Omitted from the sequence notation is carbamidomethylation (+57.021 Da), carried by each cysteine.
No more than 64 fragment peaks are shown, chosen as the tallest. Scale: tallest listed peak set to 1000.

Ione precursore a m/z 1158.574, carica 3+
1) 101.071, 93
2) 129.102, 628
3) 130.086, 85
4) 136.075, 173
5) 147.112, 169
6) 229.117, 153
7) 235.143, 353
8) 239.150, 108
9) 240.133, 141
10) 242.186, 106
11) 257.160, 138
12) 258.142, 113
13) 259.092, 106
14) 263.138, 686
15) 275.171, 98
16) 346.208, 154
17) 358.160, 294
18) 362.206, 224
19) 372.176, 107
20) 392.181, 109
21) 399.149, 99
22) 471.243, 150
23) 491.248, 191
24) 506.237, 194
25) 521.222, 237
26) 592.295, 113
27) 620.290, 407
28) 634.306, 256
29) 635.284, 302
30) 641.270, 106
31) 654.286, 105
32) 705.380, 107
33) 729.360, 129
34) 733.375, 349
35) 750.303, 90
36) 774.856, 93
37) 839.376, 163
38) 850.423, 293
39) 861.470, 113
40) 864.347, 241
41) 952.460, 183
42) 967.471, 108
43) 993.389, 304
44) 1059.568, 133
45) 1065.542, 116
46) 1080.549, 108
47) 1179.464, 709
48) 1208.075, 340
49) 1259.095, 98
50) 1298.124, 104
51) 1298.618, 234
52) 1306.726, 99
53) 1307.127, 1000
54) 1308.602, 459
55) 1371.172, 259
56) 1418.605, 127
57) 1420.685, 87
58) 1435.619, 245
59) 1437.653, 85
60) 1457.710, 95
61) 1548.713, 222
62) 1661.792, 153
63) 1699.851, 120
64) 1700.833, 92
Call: VYVEELKPTPEGDLEILLQKWENDECAQK
Chance of being right: 0.99
Formula: C154H241N37O52S
Theoretical neutral mass: 3472.7072 Da
Explained intensity: 85%
Bond coverage: 23 of 28
Order taken from the database: V1-Y2, P8-T9, P10-D13
Fragment matches:
1) 101.071, 93 Imm-Q
2) 129.102, 628 y1-H2O
3) 130.086, 85 y1-NH3
4) 136.075, 173 Imm-Y
5) 147.112, 169 y1
6) 229.117, 153 int VE
7) 235.143, 353 a2
8) 239.150, 108 ?
9) 240.133, 141 ?
10) 242.186, 106 int LK
11) 257.160, 138 y2-H2O
12) 258.142, 113 y2-NH3
13) 259.092, 106 int EE
14) 263.138, 686 b2
15) 275.171, 98 y2
16) 346.208, 154 y3
17) 358.160, 294 int VEE
18) 362.206, 224 b3
19) 372.176, 107 int EEL
20) 392.181, 109 int YVE
21) 399.149, 99 int PEGD
22) 471.243, 150 int VEEL
23) 491.248, 191 b4
24) 506.237, 194 y4
25) 521.222, 237 int YVEE
26) 592.295, 113 a5
27) 620.290, 407 b5
28) 634.306, 256 ?
29) 635.284, 302 y5
30) 641.270, 106 ?
31) 654.286, 105 y10^2+
32) 705.380, 107 a6
33) 729.360, 129 b13^2+
34) 733.375, 349 b6
35) 750.303, 90 y6
36) 774.856, 93 y12^2+
37) 839.376, 163 ?
38) 850.423, 293 b15^2+
39) 861.470, 113 b7
40) 864.347, 241 y7
41) 952.460, 183 y15^2+
42) 967.471, 108 ?
43) 993.389, 304 y8
44) 1059.568, 133 b9
45) 1065.542, 116 ?
46) 1080.549, 108 ?
47) 1179.464, 709 y9
48) 1208.075, 340 y20^2+
49) 1259.095, 98 ?
50) 1298.124, 104 y22-H2O^2+
51) 1298.618, 234 y22-NH3^2+
52) 1306.726, 99 ?
53) 1307.127, 1000 y22^2+
54) 1308.602, 459 ?
55) 1371.172, 259 y23^2+
56) 1418.605, 127 y11-NH3
57) 1420.685, 87 ?
58) 1435.619, 245 y11
59) 1437.653, 85 ?
60) 1457.710, 95 b13
61) 1548.713, 222 y12
62) 1661.792, 153 y13
63) 1699.851, 120 b15
64) 1700.833, 92 ?

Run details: Proteolysis: trypsin. Instrument for these spectra: Orbitrap Exploris 480.